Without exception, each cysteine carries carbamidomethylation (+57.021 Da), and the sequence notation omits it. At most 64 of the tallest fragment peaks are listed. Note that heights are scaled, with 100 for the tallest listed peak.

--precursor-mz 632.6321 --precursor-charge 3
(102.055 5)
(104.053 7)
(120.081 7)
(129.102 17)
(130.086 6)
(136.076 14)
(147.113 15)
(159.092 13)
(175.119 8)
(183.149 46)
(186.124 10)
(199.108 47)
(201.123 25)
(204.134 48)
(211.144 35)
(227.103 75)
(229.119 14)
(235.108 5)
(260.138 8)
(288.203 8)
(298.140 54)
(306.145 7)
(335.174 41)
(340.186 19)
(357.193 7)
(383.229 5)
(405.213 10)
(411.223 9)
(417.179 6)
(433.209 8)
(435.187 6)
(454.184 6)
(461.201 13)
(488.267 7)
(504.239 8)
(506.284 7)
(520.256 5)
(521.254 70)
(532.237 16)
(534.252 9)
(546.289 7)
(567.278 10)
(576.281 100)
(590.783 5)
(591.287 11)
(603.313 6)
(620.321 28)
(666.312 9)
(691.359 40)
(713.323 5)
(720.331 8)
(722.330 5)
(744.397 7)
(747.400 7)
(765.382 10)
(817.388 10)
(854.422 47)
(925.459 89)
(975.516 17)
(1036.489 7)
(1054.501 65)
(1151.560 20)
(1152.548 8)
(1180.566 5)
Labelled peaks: 201.123 = a2; 229.119 = b2; 567.278 = b5-H2O; 175.119 = y1; 288.203 = y2; 104.053 = M immonium; 747.400 = y6; 120.081 = F immonium; 102.055 = E immonium; 1180.566 = y10; 713.323 = y12++; 590.783 = y10++
Match: DLLENMGDNFSKDEIR [fairly high]
Modified residues: none | Formula: C79H126N22O30S | Monoisotopic mass: 1894.8731 Da | Bond coverage: 6 of 15 | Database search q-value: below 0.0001 | Protein: EF-hand domain-containing protein (DPMN_165313, A0A9D4EWM5) | Precursor neutral mass: 1894.874 Da
Further peaks fit a co-eluting peptide: LPEAYAVWMGK, charge 2, m/z 632.83; its peaks: 147.113 = y1; 204.134 = y2; 211.144 = b2; 335.174 = y3; 340.186 = b3; 411.223 = b4; 521.254 = y4; 620.321 = y5; 691.359 = y6; 744.397 = b7; 854.422 = y7; 925.459 = y8; 1054.501 = y9; 1151.560 = y10

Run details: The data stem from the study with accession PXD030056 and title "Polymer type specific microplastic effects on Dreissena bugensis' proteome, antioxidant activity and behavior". Sample: Dreissena rostriformis bugensis. Digestive gland lysed in urea/thiourea/CHAPS buffer, sonicated, reduced, alkylated and trypsin-digested in solution; nano-LC on PepMap C18 (50 cm) with 170 min gradient; Q Exactive HF-X data-dependent acquisition, top 15. Sample details: material: digestive gland. Proteins were proteolysed with trypsin. These spectra were measured on Q Exactive HF-X.